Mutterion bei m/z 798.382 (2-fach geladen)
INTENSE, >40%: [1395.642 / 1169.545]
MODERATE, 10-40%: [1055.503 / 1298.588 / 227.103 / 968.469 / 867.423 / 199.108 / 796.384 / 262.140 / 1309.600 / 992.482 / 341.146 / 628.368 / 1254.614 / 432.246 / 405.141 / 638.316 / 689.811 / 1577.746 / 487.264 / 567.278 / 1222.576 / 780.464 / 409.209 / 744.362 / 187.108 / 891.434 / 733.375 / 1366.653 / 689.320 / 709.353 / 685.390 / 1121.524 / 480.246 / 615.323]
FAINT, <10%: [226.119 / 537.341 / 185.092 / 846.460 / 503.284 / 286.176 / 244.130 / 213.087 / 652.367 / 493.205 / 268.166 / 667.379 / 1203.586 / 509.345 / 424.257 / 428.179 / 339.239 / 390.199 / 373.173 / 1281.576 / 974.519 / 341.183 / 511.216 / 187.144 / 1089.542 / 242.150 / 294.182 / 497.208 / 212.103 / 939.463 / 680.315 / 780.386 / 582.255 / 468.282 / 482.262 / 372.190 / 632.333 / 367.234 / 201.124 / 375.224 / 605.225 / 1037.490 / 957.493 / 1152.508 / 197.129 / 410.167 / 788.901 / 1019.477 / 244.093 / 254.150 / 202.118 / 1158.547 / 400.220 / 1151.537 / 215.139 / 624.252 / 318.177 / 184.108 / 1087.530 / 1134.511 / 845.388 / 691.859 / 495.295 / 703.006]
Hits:
#1 SLPENSTASAASAFDK (confidence 0.99)
Share of listed intensity explained: 48%
Bond coverage: 13 of 15
Protein match: Protein BNI1 (BNI1, P41832)
Residues: 1170-1185
Taxon: Saccharomyces cerevisiae
Neutral mass: 1594.749 Da
Order not shown by the fragments: S1-L2, D15-K16
Matched peaks: 199.108 [internal-PE-CO]; 201.124 [b2]; 227.103 [internal-PE]; 244.093 [internal-EN]; 244.130 [y2-H2O]; 262.140 [y2]; 341.146 [internal-PEN]; 409.209 [y3]; 428.179 [internal-PENS]; 480.246 [y4]; 567.278 [y5]; 638.316 [y6]; 689.320 [y14-H2O++]; 689.811 [y14-NH3++]; 709.353 [y7]; 796.384 [y8]; 867.423 [y9]; 968.469 [y10]; 1037.490 [y11-H2O]; 1055.503 [y11]; 1151.537 [y12-H2O]; 1169.545 [y12]; 1298.588 [y13]; 1395.642 [y14]

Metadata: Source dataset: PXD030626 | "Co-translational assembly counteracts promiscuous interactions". Taxon: Saccharomyces cerevisiae. Sample details: material: affinity pull-down eluate. Protein digestion was performed with trypsin. Acquisition instrument: Orbitrap Fusion Lumos. Fragment m/z values are singly charged equivalents where a charge could be assigned, and as recorded otherwise.